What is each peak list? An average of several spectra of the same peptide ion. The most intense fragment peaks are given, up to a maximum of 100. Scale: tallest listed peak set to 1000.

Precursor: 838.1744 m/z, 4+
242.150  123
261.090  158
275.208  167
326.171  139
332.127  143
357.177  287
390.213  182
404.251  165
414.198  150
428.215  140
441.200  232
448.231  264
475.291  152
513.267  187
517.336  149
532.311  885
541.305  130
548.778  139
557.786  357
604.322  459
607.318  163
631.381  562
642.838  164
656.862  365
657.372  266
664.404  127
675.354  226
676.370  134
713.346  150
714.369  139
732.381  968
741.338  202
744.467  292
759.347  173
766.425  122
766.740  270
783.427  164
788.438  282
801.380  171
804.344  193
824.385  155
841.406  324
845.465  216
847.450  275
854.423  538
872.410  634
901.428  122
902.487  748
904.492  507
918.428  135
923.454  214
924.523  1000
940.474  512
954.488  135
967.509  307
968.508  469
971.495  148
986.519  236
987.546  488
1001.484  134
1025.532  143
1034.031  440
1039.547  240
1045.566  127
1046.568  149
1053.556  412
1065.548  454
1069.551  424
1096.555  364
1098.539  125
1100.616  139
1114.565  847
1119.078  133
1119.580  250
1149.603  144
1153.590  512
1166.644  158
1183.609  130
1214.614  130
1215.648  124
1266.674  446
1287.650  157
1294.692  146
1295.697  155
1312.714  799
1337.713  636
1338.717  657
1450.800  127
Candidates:
  E[Glu->pyro-Glu]LGTKDDLLEVAM[Oxidation]ELEN[Deamidated]IALNDPYFIEKK	99%
From protein: Citrate synthase (gltA, P0ABH7)
Protein's organism: Escherichia coli
Order taken from the database: E1-D7, V11-A12, M13-E14, L15-E16, A19-L20, P23-Y24
Peaks accounted for: 275.208 = y2+, 404.251 = y3+, 414.198 = ALND internal, 517.336 = y4+, 548.778 = b10++, 664.404 = y5+, 713.346 = a7+, 741.338 = b7+, 783.427 = y13++, 854.423 = b8+, 904.492 = y15++, 924.523 = y7+, 967.509 = b9+, 1039.547 = y8+, 1096.555 = b10+, 1153.590 = y9+, 1266.674 = b12+, 1337.713 = y11+, 1338.717 = y11+ isotope, 1450.800 = y12+

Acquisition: Sample species: Escherichia coli. Tandem mass spectra were obtained by HCD.